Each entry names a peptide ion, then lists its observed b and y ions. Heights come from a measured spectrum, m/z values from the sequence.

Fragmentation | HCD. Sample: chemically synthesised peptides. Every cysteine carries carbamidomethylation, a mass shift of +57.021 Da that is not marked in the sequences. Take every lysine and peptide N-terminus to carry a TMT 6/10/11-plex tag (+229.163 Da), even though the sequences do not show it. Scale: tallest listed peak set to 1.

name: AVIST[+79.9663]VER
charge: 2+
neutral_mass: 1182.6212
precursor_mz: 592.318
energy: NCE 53
m_z: [175.1190, 301.2073, 304.1616, 400.2757, 403.2299, 513.3598, 600.3918]
abundance: [0.93, 1.00, 0.07, 0.98, 0.08, 0.27, 0.04]
ann: ["y1", "b1", "y2", "b2", "y3", "b3", "b4"]

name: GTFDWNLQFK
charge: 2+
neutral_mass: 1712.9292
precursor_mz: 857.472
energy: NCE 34
m_z: [287.1917, 376.2757, 388.2393, 523.3442, 535.3077, 650.3347, 651.4027, 764.4868, 836.4140, 878.5297, 950.4570, 1063.5410, 1064.6090, 1179.6360, 1191.5996, 1326.7043, 1338.6680, 1427.7521]
abundance: [0.12, 0.37, 0.16, 0.38, 0.10, 1.00, 0.16, 0.16, 0.17, 0.16, 0.48, 0.23, 0.32, 0.07, 0.22, 0.06, 0.07, 0.03]
ann: ["b1", "y1", "b2", "y2", "b3", "b4", "y3", "y4", "b5", "y5", "b6", "b7", "y6", "y7", "b8", "y8", "b9", "y9"]

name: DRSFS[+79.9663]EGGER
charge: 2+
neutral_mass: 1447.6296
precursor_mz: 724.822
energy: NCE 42
m_z: [175.1190, 304.1616, 345.1971, 361.1830, 418.2045, 501.2982, 547.2471, 735.3987]
abundance: [1.00, 0.04, 0.40, 0.04, 0.68, 0.12, 0.13, 0.08]
ann: ["y1", "y2", "b1", "y3", "y4", "b2", "y5", "b4"]

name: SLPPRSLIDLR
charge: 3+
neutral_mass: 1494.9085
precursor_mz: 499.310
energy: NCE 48
m_z: [175.1190, 288.2030, 317.2022, 390.7501, 403.2299, 430.2863, 434.2661, 490.8082, 516.3140, 527.3391, 547.3502, 604.8636, 629.3981, 716.4301, 980.6090]
abundance: [0.48, 1.00, 0.32, 0.06, 0.03, 0.53, 0.05, 0.04, 0.03, 0.01, 0.01, 0.07, 0.01, 0.04, 0.02]
ann: ["y1", "y2", "b1", "b5(2+)", "y3", "b2", "b6(2+)", "b7(2+)", "y4", "b3", "b8(2+)", "b9(2+)", "y5", "y6", "b7"]

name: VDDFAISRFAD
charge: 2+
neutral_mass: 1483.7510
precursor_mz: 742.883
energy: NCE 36
m_z: [205.0819, 329.2386, 352.1503, 444.2656, 508.2514, 559.2925, 567.3113, 595.2834, 640.8455, 676.3640, 706.3609, 708.3675, 777.3980, 779.4046, 890.4821, 926.4730, 977.5141, 1041.5000, 1156.5270]
abundance: [0.08, 0.25, 0.04, 0.50, 0.04, 1.00, 0.58, 0.12, 0.21, 0.38, 0.29, 0.08, 0.79, 0.08, 0.29, 0.75, 0.08, 0.33, 0.21]
ann: ["y2", "b1", "y3", "b2", "y4", "b3", "b8(2+)", "y5", "b9(2+)", "b10(2+)", "b4", "y6", "b5", "y7", "b6", "y8", "b7", "y9", "y10"]

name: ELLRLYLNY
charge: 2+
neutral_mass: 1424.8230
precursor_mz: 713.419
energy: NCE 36
m_z: [182.0812, 296.1241, 359.2128, 371.2447, 427.7867, 472.2969, 509.3184, 565.8604, 585.3809, 622.8818, 741.4821, 841.4567, 954.5407, 1017.6295, 1067.6248, 1130.7135]
abundance: [0.39, 0.50, 0.97, 0.64, 0.28, 0.92, 0.64, 0.58, 0.89, 1.00, 0.11, 0.11, 0.31, 0.33, 0.86, 0.19]
ann: ["y1", "y2", "b1", "b4(2+)", "b5(2+)", "b2", "b6(2+)", "b7(2+)", "b3", "b8(2+)", "b4", "y6", "y7", "b6", "y8", "b7"]

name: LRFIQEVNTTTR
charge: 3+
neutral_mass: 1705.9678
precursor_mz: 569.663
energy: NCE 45
m_z: [175.1190, 250.1813, 276.1666, 323.7155, 343.2543, 377.2143, 380.2576, 444.2869, 478.2620, 499.3554, 508.8082, 558.3423, 592.3049, 615.3638, 646.4238, 691.3734, 759.5079, 820.4159, 887.5665, 948.4745, 1016.6090, 1061.5586, 1208.6270, 1229.7203]
abundance: [1.00, 0.38, 0.17, 0.07, 0.37, 0.09, 0.07, 0.35, 0.15, 0.04, 0.77, 0.19, 0.33, 0.27, 0.04, 0.27, 0.08, 0.17, 0.06, 0.14, 0.20, 0.09, 0.09, 0.04]
ann: ["y1", "b2(2+)", "y2", "b3(2+)", "b1", "y3", "b4(2+)", "b5(2+)", "y4", "b2", "b6(2+)", "b7(2+)", "y5", "b8(2+)", "b3", "y6", "b4", "y7", "b5", "y8", "b6", "y9", "y10", "b8"]

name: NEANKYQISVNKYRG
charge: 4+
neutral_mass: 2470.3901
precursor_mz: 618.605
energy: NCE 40
m_z: [232.1404, 344.2131, 395.2037, 473.2557, 508.3005, 526.8062, 544.2928, 583.3481, 589.8322, 605.3611, 643.3754, 647.3774, 653.8615, 658.3358, 667.0545, 693.0718, 710.0687, 710.4034, 728.9091, 747.4263, 752.4617, 753.9195, 860.4752, 866.5046, 907.5381, 965.5730, 1052.6050, 1165.6891, 1293.7477, 1456.8110]
abundance: [0.11, 0.30, 0.11, 0.54, 1.00, 0.16, 0.30, 0.16, 0.62, 0.08, 0.05, 0.11, 0.81, 0.30, 0.24, 0.11, 0.05, 0.38, 0.14, 0.11, 0.08, 0.24, 0.16, 0.16, 0.08, 0.14, 0.32, 0.16, 0.14, 0.08]
ann: ["y2", "b1", "y3", "b2", "b5(2+)", "y7(2+)", "b3", "y8(2+)", "b6(2+)", "y11(3+)", "y12(3+)", "y9(2+)", "b7(2+)", "b4", "y13(3+)", "b12(3+)", "y14(3+)", "b8(2+)", "y10(2+)", "b13(3+)", "y4", "b9(2+)", "b11(2+)", "y5", "y11(2+)", "y6", "y7", "y8", "y9", "y10"]

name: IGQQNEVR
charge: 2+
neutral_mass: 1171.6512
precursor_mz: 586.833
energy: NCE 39
m_z: [175.1190, 274.1874, 343.2543, 400.2757, 517.2729, 528.3343, 656.3929, 770.4358, 830.4115, 899.4784, 998.5468]
abundance: [0.83, 1.00, 0.33, 0.16, 0.06, 0.37, 0.24, 0.29, 0.58, 0.78, 0.26]
ann: ["y1", "y2", "b1", "b2", "y4", "b3", "b4", "b5", "y7", "b6", "b7"]

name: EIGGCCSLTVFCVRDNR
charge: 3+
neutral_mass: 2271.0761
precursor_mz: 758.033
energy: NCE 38
m_z: [175.1190, 289.1619, 330.1828, 359.2128, 404.1888, 472.2969, 483.7323, 529.3184, 583.7904, 586.3398, 683.8484, 746.3704, 763.8638, 819.3890, 872.3898, 900.9006, 906.4011, 934.9546, 957.4426, 966.4574, 992.4680, 993.4331, 1049.4895, 1106.5172, 1207.5648]
abundance: [0.19, 1.00, 0.03, 0.30, 0.08, 0.13, 0.01, 0.05, 0.01, 0.14, 0.01, 0.14, 0.04, 0.03, 0.01, 0.08, 0.09, 0.04, 0.11, 0.04, 0.29, 0.16, 0.08, 0.05, 0.03]
ann: ["y1", "y2", "y5(2+)", "b1", "y3", "b2", "y7(2+)", "b3", "y9(2+)", "b4", "y11(2+)", "b5", "y12(2+)", "y6", "y14(2+)", "y15(2+)", "b6", "b14(2+)", "y16(2+)", "y7", "b15(2+)", "b7", "b16(2+)", "b8", "b9"]

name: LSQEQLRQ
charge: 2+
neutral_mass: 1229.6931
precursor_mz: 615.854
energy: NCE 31
m_z: [343.2543, 542.8193, 544.3202, 558.3448, 687.3875, 815.4460, 888.4534, 928.5301]
abundance: [0.33, 1.00, 0.33, 0.17, 0.50, 0.67, 0.67, 0.33]
ann: ["b1", "b7(2+)", "y4", "b3", "b4", "b5", "y7", "b6"]

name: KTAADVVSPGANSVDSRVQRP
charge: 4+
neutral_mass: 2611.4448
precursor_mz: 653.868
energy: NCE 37
m_z: [294.2177, 344.7415, 371.7196, 380.2601, 415.7787, 461.5760, 473.2921, 499.2987, 522.8263, 572.3605, 615.8765, 643.3340, 691.8604, 692.9136, 728.4322, 735.3764, 742.4318, 784.9106, 834.4448, 891.9583, 927.4769, 945.5770, 1044.6454, 1230.7458]
abundance: [0.04, 0.04, 0.75, 0.14, 0.07, 0.07, 1.00, 0.04, 0.36, 0.36, 0.32, 0.11, 0.21, 0.11, 0.07, 0.21, 0.04, 0.14, 0.18, 0.04, 0.04, 0.07, 0.04, 0.04]
ann: ["b1(2+)", "b2(2+)", "y6(2+)", "b3(2+)", "b4(2+)", "y13(3+)", "b5(2+)", "y4", "b6(2+)", "b7(2+)", "b8(2+)", "y12(2+)", "y13(2+)", "b10(2+)", "b11(2+)", "y14(2+)", "y6", "y15(2+)", "y16(2+)", "y17(2+)", "y18(2+)", "b5", "b6", "b8"]